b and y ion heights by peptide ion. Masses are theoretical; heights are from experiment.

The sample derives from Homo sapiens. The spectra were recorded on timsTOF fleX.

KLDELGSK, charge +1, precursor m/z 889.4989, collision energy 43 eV
291.17	619	y(3)
404.25	999	y(4)
486.26	632	b(4)
533.29	569	y(5)
599.34	569	b(5)
648.32	645	y(6)
656.36	480	b(6)
743.39	582	b(7)
761.40	936	y(7)

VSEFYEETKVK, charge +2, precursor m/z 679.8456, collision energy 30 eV
374.28	999	y(3)
475.32	811	y(4)
604.37	623	y(5)
733.41	846	y(6)
896.47	964	y(7)
1043.54	576	y(8)
1212.58	259	b(10)
1259.62	658	y(10)

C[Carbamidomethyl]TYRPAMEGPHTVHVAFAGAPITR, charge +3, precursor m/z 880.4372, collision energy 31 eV
685.40	417	y(7)
832.47	99	y(8)
868.90	834	b(15)²⁺
880.47	999	y(17)²⁺
903.50	867	y(9)
1030.03	99	y(20)²⁺
1066.44	99	b(9)

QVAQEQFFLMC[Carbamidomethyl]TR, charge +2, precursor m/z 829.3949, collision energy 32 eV
299.17	999	b(3)
436.20	735	y(3)
556.27	584	b(5)
567.24	744	y(4)
680.32	311	y(5)
684.33	405	b(6)
827.39	320	y(6)
831.40	452	b(7)
974.46	330	y(7)
1091.55	405	b(9)
1102.52	339	y(8)
1483.67	358	b(12)

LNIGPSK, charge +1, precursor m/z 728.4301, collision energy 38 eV
331.20	250	y(3)
341.22	362	b(3)
388.22	999	y(4)
398.24	525	b(4)
501.30	344	y(5)
615.35	706	y(6)

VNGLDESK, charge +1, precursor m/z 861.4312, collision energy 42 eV
478.21	408	y(4)
499.25	836	b(5)
591.30	836	y(5)
628.29	979	b(6)
648.32	958	y(6)
715.33	958	b(7)
762.36	999	y(7)

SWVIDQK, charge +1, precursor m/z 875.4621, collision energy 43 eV
274.12	640	b(2)
275.17	854	y(2)
373.19	446	b(3)
503.28	747	y(4)
601.30	495	b(5)
602.35	543	y(5)
729.36	204	b(6)
788.43	999	y(6)

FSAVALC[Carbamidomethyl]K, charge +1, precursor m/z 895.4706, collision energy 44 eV
307.14	999	y(2)
420.23	139	y(3)
476.25	453	b(5)
491.26	941	y(4)
589.33	976	b(6)
590.33	500	y(5)
748.40	116	y(7)
749.37	581	b(7)

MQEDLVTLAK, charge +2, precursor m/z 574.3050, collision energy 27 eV
260.11	195	b(2)
331.23	641	y(3)
389.15	276	b(3)
432.28	593	y(4)
504.18	658	b(4)
531.35	414	y(5)
617.26	544	b(5)
644.43	463	y(6)
716.33	658	b(6)
759.46	837	y(7)
817.38	406	b(7)
888.50	999	y(8)
1016.56	487	y(9)

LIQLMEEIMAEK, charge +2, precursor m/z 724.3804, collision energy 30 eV
227.18	456	b(2)
347.19	461	y(3)
355.23	450	b(3)
468.32	497	b(4)
478.23	269	y(4)
591.32	298	y(5)
599.36	356	b(5)
720.36	310	y(6)
728.40	286	b(6)
849.40	999	y(7)
857.44	380	b(7)
970.53	292	b(8)
980.44	333	y(8)
1093.53	205	y(9)
1101.57	374	b(9)
1172.61	228	b(10)
1221.59	602	y(10)